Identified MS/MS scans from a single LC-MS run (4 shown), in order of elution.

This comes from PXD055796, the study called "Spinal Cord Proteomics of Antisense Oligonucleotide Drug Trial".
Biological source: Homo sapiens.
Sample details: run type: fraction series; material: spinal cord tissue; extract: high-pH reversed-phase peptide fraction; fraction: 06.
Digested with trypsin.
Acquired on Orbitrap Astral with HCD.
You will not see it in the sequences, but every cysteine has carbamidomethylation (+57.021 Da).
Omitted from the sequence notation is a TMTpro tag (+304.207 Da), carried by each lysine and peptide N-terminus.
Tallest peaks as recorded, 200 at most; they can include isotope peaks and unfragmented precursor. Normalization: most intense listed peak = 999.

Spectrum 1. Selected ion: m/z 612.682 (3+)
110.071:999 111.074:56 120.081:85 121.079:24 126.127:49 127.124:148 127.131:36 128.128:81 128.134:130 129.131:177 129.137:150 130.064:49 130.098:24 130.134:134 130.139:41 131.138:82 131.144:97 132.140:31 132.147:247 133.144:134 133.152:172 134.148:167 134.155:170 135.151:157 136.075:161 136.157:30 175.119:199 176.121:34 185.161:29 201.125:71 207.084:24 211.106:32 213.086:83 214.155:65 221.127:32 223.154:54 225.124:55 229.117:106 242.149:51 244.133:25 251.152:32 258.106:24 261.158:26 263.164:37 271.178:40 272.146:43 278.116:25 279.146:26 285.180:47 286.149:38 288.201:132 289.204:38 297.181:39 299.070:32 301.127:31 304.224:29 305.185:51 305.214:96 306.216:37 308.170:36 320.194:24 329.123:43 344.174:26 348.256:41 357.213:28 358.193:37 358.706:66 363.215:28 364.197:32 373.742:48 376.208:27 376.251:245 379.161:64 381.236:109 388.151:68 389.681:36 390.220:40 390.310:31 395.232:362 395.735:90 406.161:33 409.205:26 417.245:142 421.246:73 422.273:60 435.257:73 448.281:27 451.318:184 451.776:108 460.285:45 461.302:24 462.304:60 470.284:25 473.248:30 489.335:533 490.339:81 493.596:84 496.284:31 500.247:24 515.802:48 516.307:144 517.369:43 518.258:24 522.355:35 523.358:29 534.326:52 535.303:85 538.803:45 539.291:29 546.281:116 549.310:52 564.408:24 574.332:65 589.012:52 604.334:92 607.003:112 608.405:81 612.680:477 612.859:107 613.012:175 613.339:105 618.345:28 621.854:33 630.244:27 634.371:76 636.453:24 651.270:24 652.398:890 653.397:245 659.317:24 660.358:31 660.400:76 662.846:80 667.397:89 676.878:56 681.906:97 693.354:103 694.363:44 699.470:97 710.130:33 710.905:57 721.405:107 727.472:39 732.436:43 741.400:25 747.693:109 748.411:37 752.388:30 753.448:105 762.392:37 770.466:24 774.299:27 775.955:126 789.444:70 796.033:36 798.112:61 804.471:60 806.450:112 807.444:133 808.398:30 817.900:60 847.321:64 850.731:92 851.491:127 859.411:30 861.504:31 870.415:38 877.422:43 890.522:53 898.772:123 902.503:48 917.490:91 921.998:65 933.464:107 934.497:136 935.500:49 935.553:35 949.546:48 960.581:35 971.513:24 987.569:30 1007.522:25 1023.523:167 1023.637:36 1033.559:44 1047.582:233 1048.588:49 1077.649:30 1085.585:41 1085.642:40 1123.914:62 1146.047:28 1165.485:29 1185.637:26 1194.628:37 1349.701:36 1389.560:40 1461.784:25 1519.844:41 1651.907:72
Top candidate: AIYHLQLFEELR
Match probability: 99%
Formula: C80[13C]7H135N19[15N]2O22 | Calculated mass: 1835.0266 Da | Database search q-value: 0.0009 | Protein: Pyruvate kinase PKM (PKM, P14618) | Residues: 388-399 | Measured neutral mass: 1835.024 Da | Peptide ends: one end was not made by the enzyme | Stretches of unproven order: none
Annotated peaks:
mz,ion
110.071,H immonium
111.074,H immonium isotope
120.081,F immonium
126.127,tag reporter
127.124,tag reporter
127.131,tag reporter
128.128,tag reporter
128.134,tag reporter
129.131,tag reporter
129.137,tag reporter
130.134,tag reporter
130.139,tag reporter
131.138,tag reporter
131.144,tag reporter
132.140,tag reporter
132.147,tag reporter
133.144,tag reporter
133.152,tag reporter
134.148,tag reporter
134.155,tag reporter
135.151,tag reporter
136.075,Y immonium
175.119,y1
176.121,y1 isotope
214.155,int. LQ-CO
223.154,int. HL-CO
242.149,int. LQ
251.152,int. HL
261.158,int. LF
271.178,y2-NH3
288.201,y2
289.204,y2 isotope
301.127,int. YH
305.214,whole tag
306.216,whole tag isotope
348.256,a1
376.251,b1
388.151,int. FEE-H2O
395.232,b4 2+
395.735,b4 2+ isotope
406.161,int. FEE
417.245,y3
451.776,b5 2+
489.335,b2
490.339,b2 isotope
515.802,b6 2+
518.258,int. QLFE
546.281,y4
607.003,p-NH3 3+
612.680,p 3+
613.012,p 3+ isotope
652.398,b3
653.397,b3 isotope
693.354,y5
694.363,y5 isotope
934.497,y7
935.500,y7 isotope
1047.582,y8
1048.588,y8 isotope

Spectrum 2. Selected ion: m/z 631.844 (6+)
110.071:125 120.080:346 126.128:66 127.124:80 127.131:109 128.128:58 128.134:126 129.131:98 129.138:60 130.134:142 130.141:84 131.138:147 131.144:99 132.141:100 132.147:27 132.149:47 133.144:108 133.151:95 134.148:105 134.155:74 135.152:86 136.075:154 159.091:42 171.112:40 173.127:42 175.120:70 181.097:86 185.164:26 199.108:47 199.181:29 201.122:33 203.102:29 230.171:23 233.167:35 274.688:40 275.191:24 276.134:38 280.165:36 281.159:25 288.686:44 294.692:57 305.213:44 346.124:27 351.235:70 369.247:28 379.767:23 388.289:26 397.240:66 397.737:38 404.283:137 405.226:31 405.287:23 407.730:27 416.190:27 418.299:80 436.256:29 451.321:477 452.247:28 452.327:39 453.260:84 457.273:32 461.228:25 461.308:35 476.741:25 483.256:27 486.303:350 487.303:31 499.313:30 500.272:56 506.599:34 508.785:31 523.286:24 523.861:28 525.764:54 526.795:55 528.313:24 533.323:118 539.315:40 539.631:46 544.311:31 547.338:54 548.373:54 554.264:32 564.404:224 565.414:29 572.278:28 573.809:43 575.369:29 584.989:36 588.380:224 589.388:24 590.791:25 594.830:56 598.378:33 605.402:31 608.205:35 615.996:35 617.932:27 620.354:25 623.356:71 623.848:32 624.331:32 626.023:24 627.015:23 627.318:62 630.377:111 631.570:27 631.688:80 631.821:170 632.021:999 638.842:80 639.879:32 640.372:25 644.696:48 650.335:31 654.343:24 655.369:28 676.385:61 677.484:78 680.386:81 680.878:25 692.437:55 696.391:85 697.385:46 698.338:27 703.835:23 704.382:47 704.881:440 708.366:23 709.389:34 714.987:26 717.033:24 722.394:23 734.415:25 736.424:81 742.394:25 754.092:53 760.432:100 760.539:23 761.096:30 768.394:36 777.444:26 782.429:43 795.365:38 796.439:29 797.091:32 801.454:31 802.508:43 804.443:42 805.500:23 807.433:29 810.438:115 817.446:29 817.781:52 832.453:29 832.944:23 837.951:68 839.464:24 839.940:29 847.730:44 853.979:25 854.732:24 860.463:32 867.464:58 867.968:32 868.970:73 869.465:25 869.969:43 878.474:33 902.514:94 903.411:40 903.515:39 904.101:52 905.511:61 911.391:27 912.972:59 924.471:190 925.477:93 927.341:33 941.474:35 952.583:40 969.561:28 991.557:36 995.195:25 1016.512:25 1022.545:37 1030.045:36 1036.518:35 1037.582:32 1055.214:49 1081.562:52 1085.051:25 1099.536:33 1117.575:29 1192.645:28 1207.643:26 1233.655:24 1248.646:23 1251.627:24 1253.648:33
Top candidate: LDYNNIPTVVFSHPPIGTVGLTEDEAIHK isolated at M+1
Match probability: 90%
Formula: C160[13C]14H272N38[15N]4O51 | Calculated mass: 3784.0333 Da | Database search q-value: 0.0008 | Protein: Glutathione reductase, mitochondrial (GSR, P00390) | Residues: 406-434 | Measured neutral mass: 3785.020 Da (M+1 peak) | Stretches of unproven order: I6-V9, V10-G17, T18-G20, L21-E23, D24-A26
Annotated peaks:
mz,ion
110.071,H immonium
120.080,F immonium
126.128,tag reporter
127.124,tag reporter
127.131,tag reporter
128.128,tag reporter
128.134,tag reporter
129.131,tag reporter
129.138,tag reporter
130.134,tag reporter
130.141,tag reporter
131.138,tag reporter
131.144,tag reporter
132.141,tag reporter
132.147,tag reporter
132.149,tag reporter
133.144,tag reporter
133.151,tag reporter
134.148,tag reporter
134.155,tag reporter
135.152,tag reporter
136.075,Y immonium
294.692,y2 2+
305.213,whole tag
346.124,int. TED
351.235,y3 2+
418.299,b1
451.321,y1
452.327,y1 isotope
500.272,y6-NH3 2+
508.785,y6 2+
533.323,b2
539.631,y12 3+
544.311,int. PTVVF
588.380,y2
589.388,y2 isotope
680.386,y9 2+
696.391,b3
810.438,b4
817.781,y20 3+
924.471,b5
925.477,b5 isotope
1117.575,b7-NH3

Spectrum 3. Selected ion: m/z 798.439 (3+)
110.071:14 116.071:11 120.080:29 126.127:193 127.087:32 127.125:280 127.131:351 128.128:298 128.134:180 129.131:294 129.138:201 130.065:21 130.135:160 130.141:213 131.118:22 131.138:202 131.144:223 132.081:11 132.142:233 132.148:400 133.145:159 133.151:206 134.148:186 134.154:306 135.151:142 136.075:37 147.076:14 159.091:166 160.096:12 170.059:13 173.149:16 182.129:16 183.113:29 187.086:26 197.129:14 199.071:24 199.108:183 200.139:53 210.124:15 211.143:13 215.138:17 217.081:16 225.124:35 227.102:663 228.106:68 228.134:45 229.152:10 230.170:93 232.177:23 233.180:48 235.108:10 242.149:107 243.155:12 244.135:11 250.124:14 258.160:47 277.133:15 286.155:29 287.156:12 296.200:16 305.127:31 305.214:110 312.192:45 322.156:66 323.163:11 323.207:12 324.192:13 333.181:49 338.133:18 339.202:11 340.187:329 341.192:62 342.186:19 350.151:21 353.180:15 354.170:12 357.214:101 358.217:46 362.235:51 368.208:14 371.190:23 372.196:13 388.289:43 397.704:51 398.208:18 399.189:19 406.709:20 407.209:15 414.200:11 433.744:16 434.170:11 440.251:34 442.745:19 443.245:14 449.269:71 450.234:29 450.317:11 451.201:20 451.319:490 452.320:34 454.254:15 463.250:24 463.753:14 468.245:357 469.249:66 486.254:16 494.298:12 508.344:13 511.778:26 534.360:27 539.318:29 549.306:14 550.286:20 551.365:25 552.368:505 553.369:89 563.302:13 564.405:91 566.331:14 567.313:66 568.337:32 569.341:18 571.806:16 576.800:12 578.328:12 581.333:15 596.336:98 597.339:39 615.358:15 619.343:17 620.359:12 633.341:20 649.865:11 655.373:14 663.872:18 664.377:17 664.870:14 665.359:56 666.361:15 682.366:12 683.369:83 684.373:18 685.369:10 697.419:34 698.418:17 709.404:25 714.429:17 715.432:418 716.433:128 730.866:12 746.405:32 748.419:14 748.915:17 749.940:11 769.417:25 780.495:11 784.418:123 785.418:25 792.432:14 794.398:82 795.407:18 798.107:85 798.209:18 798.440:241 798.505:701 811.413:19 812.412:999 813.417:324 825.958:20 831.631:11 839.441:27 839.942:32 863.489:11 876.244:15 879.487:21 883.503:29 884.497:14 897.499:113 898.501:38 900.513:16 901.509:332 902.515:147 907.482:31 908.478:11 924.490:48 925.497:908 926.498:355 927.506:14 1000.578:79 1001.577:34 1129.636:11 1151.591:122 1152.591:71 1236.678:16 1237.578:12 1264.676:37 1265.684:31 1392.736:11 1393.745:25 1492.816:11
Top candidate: GSFSEIPELQVWYTK isolated at M+1
Match probability: 99%
Formula: C100[13C]14H172N20[15N]4O31 | Calculated mass: 2391.2971 Da | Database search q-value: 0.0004 | Protein: Galactocerebrosidase (GALC, P54803) | Residues: 415-429 | Measured neutral mass: 2392.295 Da (M+1 peak) | Stretches of unproven order: P7-E8
Annotated peaks:
mz,ion
120.080,F immonium
126.127,tag reporter
127.125,tag reporter
127.131,tag reporter
128.128,tag reporter
128.134,tag reporter
129.131,tag reporter
129.138,tag reporter
130.135,tag reporter
130.141,tag reporter
131.138,tag reporter
131.144,tag reporter
132.142,tag reporter
132.148,tag reporter
133.145,tag reporter
133.151,tag reporter
134.148,tag reporter
134.154,tag reporter
135.151,tag reporter
136.075,Y immonium
159.091,W immonium
160.096,W immonium isotope
199.071,int. SE-H2O
199.108,int. PE-CO
200.139,int. QV-CO
211.143,int. IP
217.081,int. SE
227.102,int. PE
228.106,int. PE isotope
228.134,int. QV
235.108,int. SF
242.149,int. LQ
243.155,int. LQ isotope
258.160,int. VW-CO
286.155,int. VW
287.156,int. VW isotope
305.214,whole tag
322.156,int. WY-CO
323.163,int. WY-CO isotope
340.187,int. EIP
341.192,int. EIP isotope
350.151,int. WY
353.180,int. ELQ-H2O
362.235,b1
371.190,int. ELQ
372.196,int. ELQ isotope
442.745,y4-NH3 2+
443.245,y4-NH3 2+ isotope
449.269,b2
451.201,int. WYT
451.319,y1
452.320,y1 isotope
468.245,int. PELQ
469.249,int. PELQ isotope
534.360,y2-H2O
552.368,y2
553.369,y2 isotope
567.313,int. PELQV
568.337,a3
569.341,a3 isotope
578.328,b3-H2O
596.336,b3
597.339,b3 isotope
655.373,a4
665.359,b4-H2O
666.361,b4-H2O isotope
683.369,b4
684.373,b4 isotope
697.419,y3-H2O
698.418,y3-H2O isotope
715.432,y3
716.433,y3 isotope
784.418,a5
785.418,a5 isotope
792.432,p-NH3 3+
794.398,b5-H2O
795.407,b5-H2O isotope
798.107,p 3+
798.440,p 3+ isotope
812.412,b5
813.417,b5 isotope
883.503,y4-H2O
897.499,a6
898.501,a6 isotope
901.509,y4
902.515,y4 isotope
907.482,b6-H2O
908.478,b6-H2O isotope
925.497,b6
926.498,b6 isotope
927.506,b6 2nd isotope
1000.578,y5
1001.577,y5 isotope
1151.591,b8
1152.591,b8 isotope
1236.678,a9
1264.676,b9
1265.684,b9 isotope
1392.736,b10
1393.745,b10 isotope

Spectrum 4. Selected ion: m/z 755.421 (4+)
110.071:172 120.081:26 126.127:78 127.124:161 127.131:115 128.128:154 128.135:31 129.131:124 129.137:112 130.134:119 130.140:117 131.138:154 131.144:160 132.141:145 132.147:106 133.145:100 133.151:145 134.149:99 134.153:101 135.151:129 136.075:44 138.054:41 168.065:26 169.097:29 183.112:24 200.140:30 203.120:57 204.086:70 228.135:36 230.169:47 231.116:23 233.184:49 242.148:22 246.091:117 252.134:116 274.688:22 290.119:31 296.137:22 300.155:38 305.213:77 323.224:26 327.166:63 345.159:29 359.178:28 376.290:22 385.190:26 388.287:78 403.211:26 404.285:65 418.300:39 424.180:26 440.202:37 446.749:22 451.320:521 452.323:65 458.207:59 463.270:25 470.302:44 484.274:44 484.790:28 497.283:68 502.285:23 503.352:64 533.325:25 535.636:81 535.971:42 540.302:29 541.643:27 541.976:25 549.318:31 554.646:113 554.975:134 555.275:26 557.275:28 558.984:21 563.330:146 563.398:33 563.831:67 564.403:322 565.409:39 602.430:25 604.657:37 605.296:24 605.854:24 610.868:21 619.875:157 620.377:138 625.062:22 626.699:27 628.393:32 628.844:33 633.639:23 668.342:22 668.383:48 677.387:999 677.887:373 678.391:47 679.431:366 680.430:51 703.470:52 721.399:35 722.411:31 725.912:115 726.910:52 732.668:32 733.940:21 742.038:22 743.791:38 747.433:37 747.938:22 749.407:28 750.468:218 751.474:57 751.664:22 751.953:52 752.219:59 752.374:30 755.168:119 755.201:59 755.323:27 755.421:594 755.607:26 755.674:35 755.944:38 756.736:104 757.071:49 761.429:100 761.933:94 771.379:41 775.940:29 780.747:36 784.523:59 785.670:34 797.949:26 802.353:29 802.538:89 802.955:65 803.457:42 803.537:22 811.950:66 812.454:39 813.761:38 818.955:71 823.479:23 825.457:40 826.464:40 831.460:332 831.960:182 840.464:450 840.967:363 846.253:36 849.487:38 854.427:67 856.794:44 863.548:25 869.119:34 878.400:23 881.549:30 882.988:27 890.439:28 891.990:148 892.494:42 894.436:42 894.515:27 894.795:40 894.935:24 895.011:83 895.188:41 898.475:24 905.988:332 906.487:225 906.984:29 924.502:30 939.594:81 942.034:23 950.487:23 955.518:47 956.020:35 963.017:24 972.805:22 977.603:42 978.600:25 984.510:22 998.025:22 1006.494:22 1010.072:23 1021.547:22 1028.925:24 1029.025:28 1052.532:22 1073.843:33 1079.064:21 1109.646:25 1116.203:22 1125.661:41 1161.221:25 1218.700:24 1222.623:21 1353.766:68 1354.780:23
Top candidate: VVVTVHGEIDPATGMVMNLADLK isolated at M+1
Match probability: 99%
Formula: C121[13C]14H227N29[15N]4O39S2 | Calculated mass: 3016.6586 Da | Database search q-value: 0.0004 | Protein: 6-pyruvoyl tetrahydrobiopterin synthase (PTS, Q03393) | Residues: 55-77 | Measured neutral mass: 3017.655 Da (M+1 peak) | Stretches of unproven order: G7-E8
Annotated peaks:
mz,ion
110.071,H immonium
126.127,tag reporter
127.124,tag reporter
127.131,tag reporter
128.128,tag reporter
128.135,tag reporter
129.131,tag reporter
129.137,tag reporter
130.134,tag reporter
130.140,tag reporter
131.138,tag reporter
131.144,tag reporter
132.141,tag reporter
132.147,tag reporter
133.145,tag reporter
133.151,tag reporter
134.149,tag reporter
134.153,tag reporter
135.151,tag reporter
169.097,int. PA
200.140,int. NL-CO
203.120,int. MV-CO
228.135,int. NL
231.116,int. MV
246.091,int. MN
290.119,int. TGM
300.155,int. GEI
305.213,whole tag
327.166,int. PATG
345.159,int. VMN
376.290,a1
404.285,b1
451.320,y1
452.323,y1 isotope
458.207,int. PATGM
470.302,b6 2+
503.352,b2
557.275,int. PATGMV
563.330,b8 2+
563.831,b8 2+ isotope
564.403,y2
565.409,y2 isotope
602.430,b3
610.868,b9-H2O 2+
619.875,b9 2+
620.377,b9 2+ isotope
668.383,b10-H2O 2+
677.387,b10 2+
677.887,b10 2+ isotope
678.391,b10 2+ 2nd isotope
679.431,y3
680.430,y3 isotope
703.470,b4
725.912,b11 2+
750.468,y4
751.474,y4 isotope
755.168,p 4+
755.421,p 4+ isotope
755.674,p 4+ 2nd isotope
761.429,b12 2+
761.933,b12 2+ isotope
784.523,b5-H2O
802.538,b5
802.955,b13-H2O 2+
803.457,b13-H2O 2+ isotope
803.537,b5 isotope
811.950,b13 2+
812.454,b13 2+ isotope
831.460,b14-H2O 2+
831.960,b14-H2O 2+ isotope
840.464,b14 2+
840.967,b14 2+ isotope
863.548,y5
905.988,b15 2+
906.487,b15 2+ isotope
906.984,b15 2+ 2nd isotope
939.594,b6
955.518,b16 2+
956.020,b16 2+ isotope
977.603,y6
978.600,y6 isotope
1125.661,b8
1353.766,b10
1354.780,b10 isotope